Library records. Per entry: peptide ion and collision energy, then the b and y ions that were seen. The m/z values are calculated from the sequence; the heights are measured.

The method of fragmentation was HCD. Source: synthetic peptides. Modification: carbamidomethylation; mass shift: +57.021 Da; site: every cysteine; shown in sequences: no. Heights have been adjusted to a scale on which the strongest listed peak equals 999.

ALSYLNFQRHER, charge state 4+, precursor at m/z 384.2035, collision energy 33
[175.119,260] [y1+], [185.128,100] [b2+], [272.160,20] [b3+], [299.164,20] [y4++], [304.162,50] [y2+],
[363.194,50] [y5++], [436.728,150] [y6++], [441.220,110] [y3+], [493.749,490] [y7++], [550.291,999] [y8++],
[631.823,190] [y9++], [675.339,150] [y10++]

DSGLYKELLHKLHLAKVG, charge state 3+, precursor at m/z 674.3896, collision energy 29
[175.108,500] [y2+], [203.066,118] [b2+], [260.088,323] [b3+], [303.203,470] [y3+], [312.695,59] [y6++],
[373.172,441] [b4+], [374.240,264] [y4+], [433.285,206] [y8++], [487.324,147] [y5+], [501.814,118] [y9++],
[536.235,118] [b5+], [558.356,59] [y10++], [578.803,235] [b10++], [624.383,352] [y6+], [642.851,764] [b11++],
[699.393,500] [b12++], [737.467,294] [y7+], [743.467,323] [y13++], [767.922,294] [b13++], [824.464,500] [b14++],
[824.998,999] [y14++], [859.983,970] [b15++], [865.562,147] [y8+], [906.457,264] [b8+], [910.051,235] [y16++],
[924.031,587] [b16++], [1019.541,206] [b9+]

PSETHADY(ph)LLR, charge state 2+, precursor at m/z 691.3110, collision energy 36
[175.119,290] [y1+], [185.092,180] [b2+], [288.203,60] [y2+], [314.135,130] [b3+], [401.287,50] [y3+],
[415.182,90] [b4+], [484.223,450] [y7++], [491.171,40] [b8++], [534.747,220] [y8++], [552.241,80] [b5+],
[599.269,50] [y9++], [623.278,50] [b6+], [642.785,330] [y10++], [644.317,320] [y4+], [738.305,60] [b7+],
[759.344,370] [y5+], [830.381,999] [y6+], [967.440,490] [y7+], [981.335,40] [b8+], [1068.487,240] [y8+],
[1094.419,40] [b9+], [1197.530,30] [y9+], [1207.503,20] [b10+], [1284.562,100] [y10+]

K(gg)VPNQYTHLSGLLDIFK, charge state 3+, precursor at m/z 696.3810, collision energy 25
[147.113,10] [y1+], [294.181,20] [y2+], [342.214,220] [b2+], [407.265,20] [y3+], [541.773,20] [b8++],
[598.315,30] [b9++], [670.341,20] [b11++], [681.368,10] [b5+], [767.917,10] [y13++], [805.482,10] [y7+],
[824.938,20] [y14++], [840.939,20] [b14++], [873.465,999] [y15++], [892.514,50] [y8+], [897.481,20] [b15++],
[922.999,20] [y16++], [1005.598,20] [y9+], [1142.657,10] [y10+]

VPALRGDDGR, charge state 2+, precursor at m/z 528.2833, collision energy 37
[175.119,120] [y1+], [197.128,70] [b2+], [232.140,999] [y2+], [268.166,50] [b3+], [347.167,270] [y3+],
[355.203,10] [b7++], [381.250,10] [b4+], [394.704,20] [y7++], [430.223,20] [y8++], [478.749,180] [y9++],
[537.351,30] [b5+], [709.399,240] [b7+], [824.426,539] [b8+], [881.448,40] [b9+]

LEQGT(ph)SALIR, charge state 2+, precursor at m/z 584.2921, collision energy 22
[175.119,200] [y1+], [243.134,519] [b2+], [288.203,160] [y2+], [371.193,200] [b3+], [401.287,90] [y3+],
[428.214,60] [b4+], [463.229,999] [y8++], [472.324,120] [y4+], [527.750,280] [y9++], [559.356,120] [y5+],
[740.370,60] [y6+], [797.392,330] [y7+], [880.381,60] [b8+], [925.450,200] [y8+], [993.465,60] [b9+]